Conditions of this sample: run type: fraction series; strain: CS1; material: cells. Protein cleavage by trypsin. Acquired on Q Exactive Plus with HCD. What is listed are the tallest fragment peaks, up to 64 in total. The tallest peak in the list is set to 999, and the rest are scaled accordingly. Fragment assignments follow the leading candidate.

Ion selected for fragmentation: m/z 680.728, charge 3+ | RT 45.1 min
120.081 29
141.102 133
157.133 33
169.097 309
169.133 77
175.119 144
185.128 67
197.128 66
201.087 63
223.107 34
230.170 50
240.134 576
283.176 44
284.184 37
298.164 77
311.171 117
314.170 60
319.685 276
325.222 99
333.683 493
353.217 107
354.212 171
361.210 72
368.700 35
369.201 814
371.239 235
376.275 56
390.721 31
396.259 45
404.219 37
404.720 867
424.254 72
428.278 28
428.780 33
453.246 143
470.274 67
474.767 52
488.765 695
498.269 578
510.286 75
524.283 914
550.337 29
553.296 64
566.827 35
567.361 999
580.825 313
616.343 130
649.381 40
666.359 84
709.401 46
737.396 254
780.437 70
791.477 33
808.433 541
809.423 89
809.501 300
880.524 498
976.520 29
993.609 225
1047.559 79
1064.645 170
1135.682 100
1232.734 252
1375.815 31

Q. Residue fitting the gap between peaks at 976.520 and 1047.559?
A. The distance between the peaks is 71.039, which fits the residue mass of alanine (A), 71.037.

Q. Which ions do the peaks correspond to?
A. 567.361 is y5, 524.283 is b9²⁺, 404.720 is b6²⁺, 369.201 is b5²⁺, 488.765 is b8²⁺, 498.269 is b2, 240.134 is internal-PAA, 808.433 is b6, 880.524 is y8, 333.683 is b4²⁺, 580.825 is b10²⁺, 169.097 is internal-PA, 737.396 is b5, 1232.734 is y12, 371.239 is y3, 993.609 is y9, 354.212 is y3-NH3, 1064.645 is y10, 175.119 is y1, 453.246 is b7²⁺, 141.102 is internal-PA-CO, 616.343 is b11²⁺, 311.171 is internal-PAAA, 353.217 is internal-PAAL, 1135.682 is y11, 666.359 is b4, 1047.559 is b9, 169.133 is internal-PV-CO, 298.164 is b3²⁺, 424.254 is internal-PAALA, 361.210 is b1, 780.437 is a6, 185.128 is internal-AL, 470.274 is a2, 197.128 is internal-PV, 553.296 is internal-PAALAE, 201.087 is internal-AE, 314.170 is internal-LAE, 230.170 is cleaved tag, 709.401 is a5, 284.184 is y5²⁺, 791.477 is y7-H2O, 157.133 is internal-AL-CO, 550.337 is y5-NH3, 976.520 is b8

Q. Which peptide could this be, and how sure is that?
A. [+229.1629]-MHPAAAPAALAELPVPVR
Est. probability: 99%

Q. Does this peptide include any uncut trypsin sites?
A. The peptide contains none.

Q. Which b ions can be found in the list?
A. b1, b2, b3, b4, b5, b6, b7, b8, b9, b10 and b11.

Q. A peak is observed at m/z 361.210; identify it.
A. That's b1 at m/z 361.210, in other words the first residue (M), charge 1+.